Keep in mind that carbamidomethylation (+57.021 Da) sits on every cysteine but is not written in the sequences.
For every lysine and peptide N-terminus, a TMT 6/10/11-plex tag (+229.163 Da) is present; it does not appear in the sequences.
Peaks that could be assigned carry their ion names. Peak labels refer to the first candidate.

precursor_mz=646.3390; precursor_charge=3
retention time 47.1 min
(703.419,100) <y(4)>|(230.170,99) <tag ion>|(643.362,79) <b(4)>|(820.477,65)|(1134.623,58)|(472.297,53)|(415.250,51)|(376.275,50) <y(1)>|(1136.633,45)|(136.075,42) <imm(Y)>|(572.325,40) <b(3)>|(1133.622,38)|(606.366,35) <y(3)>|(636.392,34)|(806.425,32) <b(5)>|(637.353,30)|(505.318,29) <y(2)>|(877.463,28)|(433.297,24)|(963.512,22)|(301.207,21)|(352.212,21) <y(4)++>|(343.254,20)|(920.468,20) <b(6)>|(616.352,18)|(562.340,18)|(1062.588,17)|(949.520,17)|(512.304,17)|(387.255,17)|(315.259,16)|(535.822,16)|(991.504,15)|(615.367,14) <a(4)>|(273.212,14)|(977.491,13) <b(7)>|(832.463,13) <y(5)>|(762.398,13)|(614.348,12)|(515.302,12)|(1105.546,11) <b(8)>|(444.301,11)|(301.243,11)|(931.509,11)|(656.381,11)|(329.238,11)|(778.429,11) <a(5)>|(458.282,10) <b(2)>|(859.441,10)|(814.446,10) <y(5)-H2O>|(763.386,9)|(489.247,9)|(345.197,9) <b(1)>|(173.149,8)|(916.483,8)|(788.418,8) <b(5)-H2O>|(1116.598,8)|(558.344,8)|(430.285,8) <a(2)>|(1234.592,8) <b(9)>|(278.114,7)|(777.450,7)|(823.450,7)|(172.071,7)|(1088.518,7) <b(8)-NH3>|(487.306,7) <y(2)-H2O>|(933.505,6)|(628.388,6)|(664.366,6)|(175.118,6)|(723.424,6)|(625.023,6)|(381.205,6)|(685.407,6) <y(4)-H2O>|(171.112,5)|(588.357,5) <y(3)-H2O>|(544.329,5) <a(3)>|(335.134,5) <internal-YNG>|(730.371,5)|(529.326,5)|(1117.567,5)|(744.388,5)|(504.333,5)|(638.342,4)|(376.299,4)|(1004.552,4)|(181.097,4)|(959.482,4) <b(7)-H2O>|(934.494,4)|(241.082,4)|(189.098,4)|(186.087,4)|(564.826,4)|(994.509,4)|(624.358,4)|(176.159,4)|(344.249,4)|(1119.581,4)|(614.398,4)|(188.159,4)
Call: DINAYNGQEPTEK (99%)
PTMs: only the fixed ones
Monoisotopic mass: 1935.9944 Da
Error: +0.4 ppm
Matched intensity: 42%
Backbone bonds with an ion: 12 of 12
Taxon: Felis catus

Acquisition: Organism: Felis catus. Sample conditions: material: kidney cortex. The digestion used trypsin. Spectra from Orbitrap Fusion Lumos.